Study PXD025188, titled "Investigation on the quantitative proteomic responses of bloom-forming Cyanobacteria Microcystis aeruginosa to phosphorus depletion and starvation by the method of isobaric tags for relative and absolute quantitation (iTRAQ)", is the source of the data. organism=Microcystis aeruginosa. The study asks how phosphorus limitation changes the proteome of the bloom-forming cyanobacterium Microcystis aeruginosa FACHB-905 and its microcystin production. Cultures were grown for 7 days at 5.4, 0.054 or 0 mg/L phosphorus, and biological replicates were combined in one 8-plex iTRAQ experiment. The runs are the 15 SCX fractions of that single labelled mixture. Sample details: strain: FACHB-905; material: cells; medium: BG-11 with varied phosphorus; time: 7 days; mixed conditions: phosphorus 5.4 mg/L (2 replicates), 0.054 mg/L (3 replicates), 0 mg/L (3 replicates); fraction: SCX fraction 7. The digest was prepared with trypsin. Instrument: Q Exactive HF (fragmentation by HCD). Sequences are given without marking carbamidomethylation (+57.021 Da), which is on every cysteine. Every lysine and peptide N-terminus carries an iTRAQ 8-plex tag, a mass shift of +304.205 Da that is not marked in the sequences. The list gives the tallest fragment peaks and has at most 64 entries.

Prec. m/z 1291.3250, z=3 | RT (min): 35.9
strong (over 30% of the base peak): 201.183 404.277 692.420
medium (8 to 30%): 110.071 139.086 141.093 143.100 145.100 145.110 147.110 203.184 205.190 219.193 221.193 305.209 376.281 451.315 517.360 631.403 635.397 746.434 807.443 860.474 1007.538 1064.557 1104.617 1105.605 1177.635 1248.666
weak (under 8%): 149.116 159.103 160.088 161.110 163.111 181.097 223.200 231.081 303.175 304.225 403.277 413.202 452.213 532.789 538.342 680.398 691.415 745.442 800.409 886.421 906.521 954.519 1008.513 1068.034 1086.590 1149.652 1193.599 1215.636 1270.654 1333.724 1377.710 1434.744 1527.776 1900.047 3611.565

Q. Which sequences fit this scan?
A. VINDNFGLAEGLM[Oxidation]TTVHSM[Oxidation]TATQPTVDGPSK (very high, 98%)

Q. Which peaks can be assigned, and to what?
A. imm H (110.071) | whole tag (305.209) | a1 (376.281) | b1 (404.277) | int(PTVD) (413.202) | y1 (451.315) | b2 (517.360) | y2 (538.342) | b3 (631.403) | y3 (635.397) | y4 (692.420) | b4 (746.434) | y5 (807.443) | b5 (860.474) | y6 (906.521) | b6 (1007.538) | b7 (1064.557) | y8-H2O (1086.590) | y8 (1104.617) | a8 (1149.652) | b8 (1177.635) | y9-NH3 (1215.636) | b9 (1248.666) | y10 (1333.724) | b10 (1377.710) | b11 (1434.744)

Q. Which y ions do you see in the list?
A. y1, y2, y3, y4, y5, y6, y8 and y10.

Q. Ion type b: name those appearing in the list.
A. b1, b2, b3, b4, b5, b6, b7, b8, b9, b10 and b11.

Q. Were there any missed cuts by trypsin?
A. Zero missed sites.

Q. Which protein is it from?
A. Glyceraldehyde-3-phosphate dehydrogenase (MAE_34890, B0JMM6), residues 166 to 196.